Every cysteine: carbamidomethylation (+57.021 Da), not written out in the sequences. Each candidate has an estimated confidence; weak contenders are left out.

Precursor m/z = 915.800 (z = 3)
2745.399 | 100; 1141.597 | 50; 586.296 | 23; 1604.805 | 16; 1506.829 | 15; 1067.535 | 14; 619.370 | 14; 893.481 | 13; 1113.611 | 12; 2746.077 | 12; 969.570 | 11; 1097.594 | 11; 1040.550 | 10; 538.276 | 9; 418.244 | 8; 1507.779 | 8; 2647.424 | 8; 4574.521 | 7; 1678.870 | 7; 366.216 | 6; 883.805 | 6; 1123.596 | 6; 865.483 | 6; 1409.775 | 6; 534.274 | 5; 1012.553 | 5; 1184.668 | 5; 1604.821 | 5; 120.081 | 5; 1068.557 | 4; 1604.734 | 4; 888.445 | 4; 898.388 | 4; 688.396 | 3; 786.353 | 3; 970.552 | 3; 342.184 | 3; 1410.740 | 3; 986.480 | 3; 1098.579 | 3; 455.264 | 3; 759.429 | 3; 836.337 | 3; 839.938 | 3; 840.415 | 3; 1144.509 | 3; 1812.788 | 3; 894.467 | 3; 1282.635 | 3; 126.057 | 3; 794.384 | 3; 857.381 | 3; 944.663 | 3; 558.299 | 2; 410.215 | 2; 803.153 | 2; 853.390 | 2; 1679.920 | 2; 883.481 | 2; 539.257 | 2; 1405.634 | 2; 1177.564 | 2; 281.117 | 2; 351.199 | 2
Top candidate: RTGEAAPPIFTPPQSQPLAS(ph)PRPLH (high)
PTMs: phosphorylation on S20; Molecular formula: C120H190N35O37P; Intensity explained: 70%; Bond coverage: 11 of 24; Neutral mass: 2744.378 Da; Peptide ends: one end was not made by the enzyme
Annotated peaks: Imm-F = 120.081; b7++ = 342.184; y3 = 366.216; internal PPIF = 455.264; y9++ = 534.274; a6 = 558.299; b6 = 586.296; y5 = 619.370; y6-H3PO4 = 688.396; y7-H3PO4 = 759.429; y6 = 786.353; y14-NH3++ = 794.384; b16++ = 839.938; b17++ = 888.445; b9 = 893.481; y9-H3PO4 = 969.570; b10 = 1040.550; y9 = 1067.535; a11 = 1113.611; b11-H2O = 1123.596; b11 = 1141.597; y10-H2O = 1177.564; y11-H3PO4 = 1184.668; y11 = 1282.635; y13-H3PO4 = 1409.775; y14-H3PO4 = 1506.829; y14 = 1604.805; b16 = 1678.870; p = 2745.399

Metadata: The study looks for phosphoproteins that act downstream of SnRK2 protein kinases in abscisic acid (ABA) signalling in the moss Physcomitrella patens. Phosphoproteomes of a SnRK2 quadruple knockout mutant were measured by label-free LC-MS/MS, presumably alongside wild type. Conditions of this sample: organism: Physcomitrella patens. Digested with trypsin. Instrument used: TripleTOF 5600.